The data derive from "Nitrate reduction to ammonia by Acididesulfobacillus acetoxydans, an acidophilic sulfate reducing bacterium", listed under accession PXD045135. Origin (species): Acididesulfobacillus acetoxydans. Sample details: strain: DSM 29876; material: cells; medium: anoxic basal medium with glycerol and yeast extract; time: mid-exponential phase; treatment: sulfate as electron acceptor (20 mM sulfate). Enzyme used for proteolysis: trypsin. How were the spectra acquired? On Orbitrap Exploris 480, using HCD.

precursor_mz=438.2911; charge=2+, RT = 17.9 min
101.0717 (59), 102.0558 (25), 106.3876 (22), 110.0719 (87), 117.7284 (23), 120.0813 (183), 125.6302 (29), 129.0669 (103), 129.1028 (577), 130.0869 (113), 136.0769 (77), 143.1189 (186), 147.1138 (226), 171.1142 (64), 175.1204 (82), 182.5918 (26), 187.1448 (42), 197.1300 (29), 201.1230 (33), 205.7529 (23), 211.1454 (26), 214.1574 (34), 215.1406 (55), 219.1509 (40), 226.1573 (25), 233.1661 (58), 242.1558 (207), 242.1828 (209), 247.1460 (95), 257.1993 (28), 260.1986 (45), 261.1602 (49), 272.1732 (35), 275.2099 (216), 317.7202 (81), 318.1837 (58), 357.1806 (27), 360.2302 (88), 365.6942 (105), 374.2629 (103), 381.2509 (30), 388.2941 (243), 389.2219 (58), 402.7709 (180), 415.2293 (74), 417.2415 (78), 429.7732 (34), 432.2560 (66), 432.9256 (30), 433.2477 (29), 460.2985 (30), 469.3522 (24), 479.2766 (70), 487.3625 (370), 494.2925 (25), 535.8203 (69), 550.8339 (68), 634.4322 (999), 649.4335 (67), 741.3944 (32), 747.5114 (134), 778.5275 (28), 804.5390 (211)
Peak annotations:
ion	m/z
a2	101.0717
imm(F)	120.0813
b2	129.0669
y1-H2O	129.1028
y1-NH3	130.0869
internal GI-CO	143.1189
y1	147.1138
internal GI	171.1142
a3	214.1574
internal FV-CO	219.1509
internal IF-CO	233.1661
internal FV	247.1460
y2-H2O	257.1993
internal IF	261.1602
y2	275.2099
y5++	317.7202
internal GIF	318.1837
internal IFV	360.2302
y6++	374.2629
y3	388.2941
b4	389.2219
y7++	402.7709
y4-H2O	469.3522
y4	487.3625
y5	634.4322
y6	747.5114
y7	804.5390
Best hit: AGIFVLKK (confidence 99%)
Modified residues: none
Elemental formula: C43H74N10O9
Precursor error: +4.1 ppm
Explained intensity: 70%
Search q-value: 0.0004
Protein: Uncharacterized protein (DEACI_2097, A0A8S0X586)
Position in protein: 218-225
Protein's organism: Acididesulfobacillus acetoxydans
Measured neutral mass: 874.568 Da
Residues whose order the peaks leave open: none